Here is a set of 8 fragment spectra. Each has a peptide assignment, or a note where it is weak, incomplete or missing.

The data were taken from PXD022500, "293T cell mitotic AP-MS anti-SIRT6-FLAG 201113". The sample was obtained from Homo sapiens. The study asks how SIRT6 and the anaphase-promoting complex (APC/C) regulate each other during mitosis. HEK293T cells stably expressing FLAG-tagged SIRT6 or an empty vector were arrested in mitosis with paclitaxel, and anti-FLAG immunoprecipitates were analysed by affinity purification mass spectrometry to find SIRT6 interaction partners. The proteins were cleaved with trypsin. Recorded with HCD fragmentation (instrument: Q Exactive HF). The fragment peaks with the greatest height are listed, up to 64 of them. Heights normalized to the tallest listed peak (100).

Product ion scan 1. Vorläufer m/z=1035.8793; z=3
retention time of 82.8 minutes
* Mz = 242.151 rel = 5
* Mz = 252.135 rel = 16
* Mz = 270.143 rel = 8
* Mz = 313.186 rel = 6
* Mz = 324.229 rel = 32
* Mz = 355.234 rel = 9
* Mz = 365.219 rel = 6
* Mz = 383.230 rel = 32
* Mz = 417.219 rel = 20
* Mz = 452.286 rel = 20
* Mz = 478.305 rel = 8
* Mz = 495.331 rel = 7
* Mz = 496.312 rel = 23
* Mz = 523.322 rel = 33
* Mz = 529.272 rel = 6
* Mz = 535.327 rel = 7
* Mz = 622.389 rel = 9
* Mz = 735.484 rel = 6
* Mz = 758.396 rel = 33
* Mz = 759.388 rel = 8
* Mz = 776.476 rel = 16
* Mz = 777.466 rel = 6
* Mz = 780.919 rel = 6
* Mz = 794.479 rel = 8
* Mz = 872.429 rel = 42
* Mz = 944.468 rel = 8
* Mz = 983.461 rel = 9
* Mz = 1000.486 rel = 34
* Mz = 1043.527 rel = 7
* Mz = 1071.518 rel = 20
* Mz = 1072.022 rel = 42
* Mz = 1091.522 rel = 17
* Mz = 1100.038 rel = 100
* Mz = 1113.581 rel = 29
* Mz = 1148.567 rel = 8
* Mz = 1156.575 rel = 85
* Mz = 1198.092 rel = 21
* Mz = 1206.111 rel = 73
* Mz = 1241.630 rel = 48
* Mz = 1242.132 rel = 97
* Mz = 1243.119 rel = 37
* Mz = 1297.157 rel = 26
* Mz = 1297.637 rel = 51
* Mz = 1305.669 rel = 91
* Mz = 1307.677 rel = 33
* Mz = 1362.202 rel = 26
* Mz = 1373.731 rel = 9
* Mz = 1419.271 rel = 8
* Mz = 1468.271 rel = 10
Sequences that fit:
1. ATPLIQAVLGGSLVTC(cam)EFLLQNGANVNQR and a sodium ion in place of a proton (+21.982 Da), position not fixed by the fragments - 90%
Ions assigned: 242.151 = a3; 252.135 = b3-H2O; 270.143 = b3; 313.186 = int(IQA); 324.229 = int(PLI); 355.234 = a4; 365.219 = b4-H2O; 383.230 = b4; 417.219 = y3; 452.286 = int(PLIQ); 478.305 = b5-H2O; 496.312 = b5; 523.322 = int(PLIQA); 622.389 = int(PLIQAV); 758.396 = y7; 776.476 = b8-H2O; 777.466 = b8-NH3; 794.479 = b8; 872.429 = y8; 983.461 = y9-NH3; 1000.486 = y9; 1071.518 = y19++; 1072.022 = y19++ 13C; 1091.522 = y20-NH3++; 1100.038 = y20++; 1113.581 = y10; 1156.575 = y21++; 1206.111 = y22++; 1241.630 = y23++; 1242.132 = y23++ 13C; 1297.157 = y24-NH3++; 1305.669 = y24++; 1362.202 = y25++; 1373.731 = y12

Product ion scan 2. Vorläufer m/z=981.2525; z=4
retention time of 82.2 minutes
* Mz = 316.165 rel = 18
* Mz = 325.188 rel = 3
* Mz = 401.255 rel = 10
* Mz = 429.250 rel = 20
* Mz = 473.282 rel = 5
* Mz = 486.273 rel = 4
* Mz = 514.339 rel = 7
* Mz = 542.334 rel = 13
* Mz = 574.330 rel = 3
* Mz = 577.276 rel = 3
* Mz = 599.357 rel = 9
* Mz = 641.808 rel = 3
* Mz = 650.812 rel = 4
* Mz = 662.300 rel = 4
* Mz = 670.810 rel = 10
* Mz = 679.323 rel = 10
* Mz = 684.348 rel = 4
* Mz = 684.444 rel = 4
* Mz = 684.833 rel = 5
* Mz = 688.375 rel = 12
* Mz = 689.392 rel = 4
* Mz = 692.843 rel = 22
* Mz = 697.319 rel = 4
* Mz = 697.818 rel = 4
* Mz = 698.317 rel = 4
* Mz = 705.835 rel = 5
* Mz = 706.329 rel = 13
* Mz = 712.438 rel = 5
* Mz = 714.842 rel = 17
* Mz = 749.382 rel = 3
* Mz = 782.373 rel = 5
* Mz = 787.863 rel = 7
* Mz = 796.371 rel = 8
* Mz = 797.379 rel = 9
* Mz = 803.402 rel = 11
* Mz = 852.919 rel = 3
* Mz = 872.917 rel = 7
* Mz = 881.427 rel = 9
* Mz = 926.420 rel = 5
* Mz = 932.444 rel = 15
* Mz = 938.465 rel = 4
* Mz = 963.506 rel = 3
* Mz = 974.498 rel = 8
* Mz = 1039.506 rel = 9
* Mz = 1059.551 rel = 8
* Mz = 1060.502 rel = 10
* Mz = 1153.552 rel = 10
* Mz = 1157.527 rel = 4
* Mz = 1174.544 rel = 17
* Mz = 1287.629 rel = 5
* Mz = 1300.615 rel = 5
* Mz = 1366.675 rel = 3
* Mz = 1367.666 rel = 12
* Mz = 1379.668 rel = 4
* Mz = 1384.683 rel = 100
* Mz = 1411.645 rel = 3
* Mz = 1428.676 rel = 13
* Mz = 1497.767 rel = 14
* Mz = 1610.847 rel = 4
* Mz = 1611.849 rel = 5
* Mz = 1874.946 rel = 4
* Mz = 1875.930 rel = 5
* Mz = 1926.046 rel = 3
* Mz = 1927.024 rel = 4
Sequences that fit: unidentified

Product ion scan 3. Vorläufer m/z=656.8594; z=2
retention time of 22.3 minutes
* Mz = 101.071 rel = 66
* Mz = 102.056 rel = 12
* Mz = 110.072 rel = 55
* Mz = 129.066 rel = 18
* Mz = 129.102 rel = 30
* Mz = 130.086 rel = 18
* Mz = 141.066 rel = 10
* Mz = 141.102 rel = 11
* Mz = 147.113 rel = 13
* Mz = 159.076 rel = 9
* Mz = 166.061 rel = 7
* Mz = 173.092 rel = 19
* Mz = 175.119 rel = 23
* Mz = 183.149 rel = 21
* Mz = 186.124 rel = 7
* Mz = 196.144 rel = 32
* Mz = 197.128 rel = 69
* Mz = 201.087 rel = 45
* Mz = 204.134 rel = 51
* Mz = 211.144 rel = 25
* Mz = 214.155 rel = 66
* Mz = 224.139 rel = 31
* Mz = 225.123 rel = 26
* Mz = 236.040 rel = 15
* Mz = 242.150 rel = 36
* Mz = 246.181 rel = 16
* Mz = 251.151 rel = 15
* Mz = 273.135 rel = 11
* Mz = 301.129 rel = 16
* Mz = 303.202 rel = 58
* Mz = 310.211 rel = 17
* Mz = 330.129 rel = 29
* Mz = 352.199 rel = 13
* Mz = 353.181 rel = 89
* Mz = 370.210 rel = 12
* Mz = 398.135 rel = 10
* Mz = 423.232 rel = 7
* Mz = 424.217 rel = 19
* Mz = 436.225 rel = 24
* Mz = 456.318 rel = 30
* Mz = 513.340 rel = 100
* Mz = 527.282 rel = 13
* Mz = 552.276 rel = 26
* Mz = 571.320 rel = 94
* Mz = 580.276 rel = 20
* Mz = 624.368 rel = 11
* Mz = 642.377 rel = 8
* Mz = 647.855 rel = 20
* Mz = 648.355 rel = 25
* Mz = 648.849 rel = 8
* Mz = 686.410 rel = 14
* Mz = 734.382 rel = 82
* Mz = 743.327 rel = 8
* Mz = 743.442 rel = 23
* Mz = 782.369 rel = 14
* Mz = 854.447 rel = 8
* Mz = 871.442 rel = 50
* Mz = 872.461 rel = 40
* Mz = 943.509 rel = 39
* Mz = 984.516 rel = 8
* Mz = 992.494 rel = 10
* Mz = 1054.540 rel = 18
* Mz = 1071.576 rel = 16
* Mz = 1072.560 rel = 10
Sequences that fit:
1. QLQAETEPIVK(cam) - 20%
2. QLQAETE(cam)PIVK - 10%
Localization is not certain.
Ions assigned for the first candidate: 101.071 = a1; 102.056 = imm. E; 173.092 = int(AE-CO); 183.149 = int(PI-CO); 186.124 = y1-H2O; 201.087 = int(AE); 204.134 = y1; 211.144 = int(PI); 214.155 = a2; 224.139 = b2-H2O; 225.123 = b2-NH3; 242.150 = b2; 303.202 = y2; 310.211 = int(PIV); 352.199 = b3-H2O; 353.181 = b3-NH3; 370.210 = b3; 423.232 = b4-H2O; 424.217 = b4-NH3; 513.340 = y4; 527.282 = y9-H2O++; 552.276 = b5-H2O; 624.368 = y5-H2O; 642.377 = y5; 647.855 = p-H2O++; 648.355 = p-NH3++; 743.442 = y6; 782.369 = b7-H2O; 854.447 = y7-H2O; 872.461 = y7; 943.509 = y8; 992.494 = b9-H2O; 1054.540 = y9-NH3; 1071.576 = y9

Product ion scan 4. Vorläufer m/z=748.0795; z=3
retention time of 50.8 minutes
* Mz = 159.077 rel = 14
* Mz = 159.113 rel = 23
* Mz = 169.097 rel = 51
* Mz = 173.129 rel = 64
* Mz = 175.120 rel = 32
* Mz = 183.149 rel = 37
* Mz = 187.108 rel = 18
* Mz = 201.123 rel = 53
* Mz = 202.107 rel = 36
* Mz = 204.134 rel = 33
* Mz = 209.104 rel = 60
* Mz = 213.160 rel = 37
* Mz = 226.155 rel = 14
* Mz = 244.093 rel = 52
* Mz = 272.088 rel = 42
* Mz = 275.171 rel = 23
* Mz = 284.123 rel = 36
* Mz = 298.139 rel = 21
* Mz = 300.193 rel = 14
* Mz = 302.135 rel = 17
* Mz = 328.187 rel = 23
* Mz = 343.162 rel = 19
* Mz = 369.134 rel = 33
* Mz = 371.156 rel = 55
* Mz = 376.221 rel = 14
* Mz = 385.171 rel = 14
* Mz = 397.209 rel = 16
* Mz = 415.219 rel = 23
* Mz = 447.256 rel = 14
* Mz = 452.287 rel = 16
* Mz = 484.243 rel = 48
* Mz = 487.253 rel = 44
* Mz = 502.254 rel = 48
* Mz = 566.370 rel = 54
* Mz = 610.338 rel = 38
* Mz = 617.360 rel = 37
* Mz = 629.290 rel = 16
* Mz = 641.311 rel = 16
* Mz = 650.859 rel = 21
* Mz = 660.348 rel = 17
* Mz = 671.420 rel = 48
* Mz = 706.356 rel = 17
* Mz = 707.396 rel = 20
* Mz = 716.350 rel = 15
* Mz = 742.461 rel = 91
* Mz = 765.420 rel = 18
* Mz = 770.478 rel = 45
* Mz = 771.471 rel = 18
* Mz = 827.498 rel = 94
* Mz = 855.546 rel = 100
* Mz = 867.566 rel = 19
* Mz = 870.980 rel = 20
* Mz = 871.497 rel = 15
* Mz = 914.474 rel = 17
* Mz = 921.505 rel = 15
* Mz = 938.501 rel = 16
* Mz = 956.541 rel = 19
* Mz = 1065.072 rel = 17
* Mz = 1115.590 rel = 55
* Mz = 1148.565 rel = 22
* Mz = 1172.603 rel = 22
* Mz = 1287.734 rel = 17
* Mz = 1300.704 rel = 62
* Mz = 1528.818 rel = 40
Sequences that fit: unassigned

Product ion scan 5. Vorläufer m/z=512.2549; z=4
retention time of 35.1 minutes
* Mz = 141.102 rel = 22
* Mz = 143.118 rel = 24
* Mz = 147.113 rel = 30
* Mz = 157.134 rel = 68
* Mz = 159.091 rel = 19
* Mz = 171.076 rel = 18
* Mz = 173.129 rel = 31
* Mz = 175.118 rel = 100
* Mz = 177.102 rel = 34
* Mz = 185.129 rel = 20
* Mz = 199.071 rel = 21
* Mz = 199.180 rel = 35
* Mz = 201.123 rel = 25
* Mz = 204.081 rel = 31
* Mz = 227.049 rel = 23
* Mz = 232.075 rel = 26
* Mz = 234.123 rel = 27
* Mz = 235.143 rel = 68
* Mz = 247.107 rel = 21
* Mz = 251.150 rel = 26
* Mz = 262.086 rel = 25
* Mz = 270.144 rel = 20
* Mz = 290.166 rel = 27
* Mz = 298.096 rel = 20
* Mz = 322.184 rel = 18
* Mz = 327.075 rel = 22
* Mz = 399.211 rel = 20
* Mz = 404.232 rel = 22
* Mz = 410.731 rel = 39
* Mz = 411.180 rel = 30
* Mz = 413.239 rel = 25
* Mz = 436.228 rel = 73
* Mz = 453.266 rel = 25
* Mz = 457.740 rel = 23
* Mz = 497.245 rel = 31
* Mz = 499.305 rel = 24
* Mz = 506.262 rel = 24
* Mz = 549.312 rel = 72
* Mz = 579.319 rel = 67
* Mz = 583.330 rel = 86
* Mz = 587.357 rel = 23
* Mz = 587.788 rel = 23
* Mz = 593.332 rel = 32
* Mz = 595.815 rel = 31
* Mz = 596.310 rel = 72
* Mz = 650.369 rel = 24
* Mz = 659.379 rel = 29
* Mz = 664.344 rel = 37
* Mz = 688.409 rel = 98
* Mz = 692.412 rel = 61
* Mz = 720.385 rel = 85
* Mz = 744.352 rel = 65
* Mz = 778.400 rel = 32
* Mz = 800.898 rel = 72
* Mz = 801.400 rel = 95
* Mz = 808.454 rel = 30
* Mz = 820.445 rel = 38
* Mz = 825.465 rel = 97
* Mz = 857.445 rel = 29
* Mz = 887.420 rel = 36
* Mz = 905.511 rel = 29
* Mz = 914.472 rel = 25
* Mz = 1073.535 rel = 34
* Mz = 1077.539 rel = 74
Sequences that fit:
1. TC(cam)AILC(cam)HIYH(cam)HALHSR - 85%
2. TC(cam)AILC(cam)HIYHH(cam)ALHSR - 5%
Localization is not certain.
Ions assigned for the first candidate: 175.118 = y1; 262.086 = b2; 399.211 = y3; 411.180 = int(LC(cam)H); 457.740 = y7++; 583.330 = y5; 595.815 = y9++; 664.344 = y10++; 720.385 = y6; 744.352 = y11++; 800.898 = y12++; 801.400 = y12++ 13C; 857.445 = y13++; 914.472 = y7; 1077.539 = y8

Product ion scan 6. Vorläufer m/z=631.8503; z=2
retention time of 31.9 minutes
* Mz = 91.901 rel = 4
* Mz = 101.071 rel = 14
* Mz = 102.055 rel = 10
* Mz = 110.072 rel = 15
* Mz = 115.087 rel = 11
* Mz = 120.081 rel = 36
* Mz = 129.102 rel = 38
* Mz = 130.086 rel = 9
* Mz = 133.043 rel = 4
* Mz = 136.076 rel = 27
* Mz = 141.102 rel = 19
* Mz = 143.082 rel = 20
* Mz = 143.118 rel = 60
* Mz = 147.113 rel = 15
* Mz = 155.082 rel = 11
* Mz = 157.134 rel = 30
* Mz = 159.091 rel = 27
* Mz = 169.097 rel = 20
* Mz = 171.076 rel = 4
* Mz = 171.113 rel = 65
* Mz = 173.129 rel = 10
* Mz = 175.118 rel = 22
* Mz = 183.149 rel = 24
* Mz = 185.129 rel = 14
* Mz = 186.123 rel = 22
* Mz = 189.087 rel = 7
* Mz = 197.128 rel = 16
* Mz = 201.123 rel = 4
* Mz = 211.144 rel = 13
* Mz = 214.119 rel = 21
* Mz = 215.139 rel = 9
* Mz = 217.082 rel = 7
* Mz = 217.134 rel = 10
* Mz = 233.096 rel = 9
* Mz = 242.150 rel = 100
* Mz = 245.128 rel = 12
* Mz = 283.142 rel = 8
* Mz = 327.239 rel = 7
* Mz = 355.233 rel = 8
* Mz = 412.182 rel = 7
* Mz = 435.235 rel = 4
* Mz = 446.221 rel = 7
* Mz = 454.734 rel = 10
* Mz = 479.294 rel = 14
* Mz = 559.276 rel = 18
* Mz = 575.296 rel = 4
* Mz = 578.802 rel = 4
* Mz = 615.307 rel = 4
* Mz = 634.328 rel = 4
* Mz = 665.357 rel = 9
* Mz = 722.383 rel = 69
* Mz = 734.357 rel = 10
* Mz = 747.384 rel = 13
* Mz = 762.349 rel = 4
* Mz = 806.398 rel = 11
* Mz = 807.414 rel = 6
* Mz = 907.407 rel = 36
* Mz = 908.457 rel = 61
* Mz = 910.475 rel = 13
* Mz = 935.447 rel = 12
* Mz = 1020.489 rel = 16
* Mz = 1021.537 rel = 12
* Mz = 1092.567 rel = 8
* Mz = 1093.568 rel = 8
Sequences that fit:
1. GIALWGGEK(cam)FK - 70%
Ions assigned: 102.055 = imm. E; 120.081 = imm. F; 129.102 = y1-H2O; 130.086 = y1-NH3; 143.118 = a2; 147.113 = y1; 157.134 = int(IA-CO); 159.091 = imm. W; 171.113 = b2; 185.129 = int(IA); 242.150 = b3; 327.239 = a4; 355.233 = b4; 446.221 = y7-NH3++; 454.734 = y7++; 479.294 = y3; 665.357 = y5; 722.383 = y6; 908.457 = y7; 1021.537 = y8; 1092.567 = y9; 1093.568 = y9 13C

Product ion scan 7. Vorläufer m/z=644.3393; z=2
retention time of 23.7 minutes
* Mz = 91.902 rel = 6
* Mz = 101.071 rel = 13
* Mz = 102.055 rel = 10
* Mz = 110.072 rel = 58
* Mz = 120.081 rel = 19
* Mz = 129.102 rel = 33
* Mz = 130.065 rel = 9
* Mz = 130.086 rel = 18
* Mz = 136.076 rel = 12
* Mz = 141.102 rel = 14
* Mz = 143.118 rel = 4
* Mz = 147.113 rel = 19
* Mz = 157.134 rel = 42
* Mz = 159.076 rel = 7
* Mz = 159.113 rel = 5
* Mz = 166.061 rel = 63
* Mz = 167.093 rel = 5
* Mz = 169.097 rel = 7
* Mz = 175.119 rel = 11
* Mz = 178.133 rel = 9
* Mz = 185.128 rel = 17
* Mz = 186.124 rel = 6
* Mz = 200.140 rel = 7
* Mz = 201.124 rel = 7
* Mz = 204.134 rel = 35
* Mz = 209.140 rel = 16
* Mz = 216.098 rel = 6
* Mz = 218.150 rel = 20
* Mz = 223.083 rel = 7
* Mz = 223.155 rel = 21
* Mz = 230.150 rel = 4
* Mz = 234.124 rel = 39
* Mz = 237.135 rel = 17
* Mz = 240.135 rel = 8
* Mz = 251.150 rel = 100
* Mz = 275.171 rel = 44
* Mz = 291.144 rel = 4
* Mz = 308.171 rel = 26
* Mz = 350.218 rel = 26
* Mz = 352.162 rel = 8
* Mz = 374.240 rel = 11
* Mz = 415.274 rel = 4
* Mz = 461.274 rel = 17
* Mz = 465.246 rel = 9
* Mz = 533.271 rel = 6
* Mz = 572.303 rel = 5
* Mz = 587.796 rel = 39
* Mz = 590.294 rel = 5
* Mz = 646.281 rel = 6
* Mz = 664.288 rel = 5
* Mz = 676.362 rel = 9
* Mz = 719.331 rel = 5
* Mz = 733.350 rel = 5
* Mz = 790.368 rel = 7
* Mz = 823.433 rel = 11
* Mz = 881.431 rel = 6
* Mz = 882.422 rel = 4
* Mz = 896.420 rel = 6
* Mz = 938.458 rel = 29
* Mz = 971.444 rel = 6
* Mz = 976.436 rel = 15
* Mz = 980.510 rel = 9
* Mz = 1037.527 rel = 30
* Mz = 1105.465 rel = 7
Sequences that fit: unidentified

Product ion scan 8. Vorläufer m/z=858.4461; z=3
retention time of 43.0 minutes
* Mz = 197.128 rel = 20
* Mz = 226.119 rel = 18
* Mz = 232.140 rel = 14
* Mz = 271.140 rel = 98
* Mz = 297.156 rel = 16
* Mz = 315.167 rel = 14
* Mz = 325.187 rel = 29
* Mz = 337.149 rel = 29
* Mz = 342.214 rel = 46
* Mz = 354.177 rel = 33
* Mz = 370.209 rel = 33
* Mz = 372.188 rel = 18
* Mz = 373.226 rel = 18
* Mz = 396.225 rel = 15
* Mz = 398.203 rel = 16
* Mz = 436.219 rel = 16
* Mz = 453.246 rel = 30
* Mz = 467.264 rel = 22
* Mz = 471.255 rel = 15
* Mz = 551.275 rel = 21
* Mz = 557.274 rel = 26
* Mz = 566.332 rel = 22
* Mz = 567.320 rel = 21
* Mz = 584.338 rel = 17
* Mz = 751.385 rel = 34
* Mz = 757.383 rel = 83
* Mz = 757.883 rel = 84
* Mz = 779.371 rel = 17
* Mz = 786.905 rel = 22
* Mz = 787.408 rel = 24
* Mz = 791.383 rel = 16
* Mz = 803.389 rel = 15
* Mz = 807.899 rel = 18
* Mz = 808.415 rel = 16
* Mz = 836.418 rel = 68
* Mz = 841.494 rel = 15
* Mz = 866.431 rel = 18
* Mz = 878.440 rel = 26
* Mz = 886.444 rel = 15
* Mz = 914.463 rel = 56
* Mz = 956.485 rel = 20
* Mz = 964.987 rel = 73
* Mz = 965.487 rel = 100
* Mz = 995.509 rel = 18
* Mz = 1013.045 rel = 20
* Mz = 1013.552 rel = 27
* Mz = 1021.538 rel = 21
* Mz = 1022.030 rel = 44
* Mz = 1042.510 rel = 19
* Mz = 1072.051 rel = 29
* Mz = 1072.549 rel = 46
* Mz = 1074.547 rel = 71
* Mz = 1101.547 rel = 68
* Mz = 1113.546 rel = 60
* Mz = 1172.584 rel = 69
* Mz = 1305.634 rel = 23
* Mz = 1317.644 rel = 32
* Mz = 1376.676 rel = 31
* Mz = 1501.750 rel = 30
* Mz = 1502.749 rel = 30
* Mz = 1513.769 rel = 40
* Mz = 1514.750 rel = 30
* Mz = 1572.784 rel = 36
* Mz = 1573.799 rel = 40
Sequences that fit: no confident match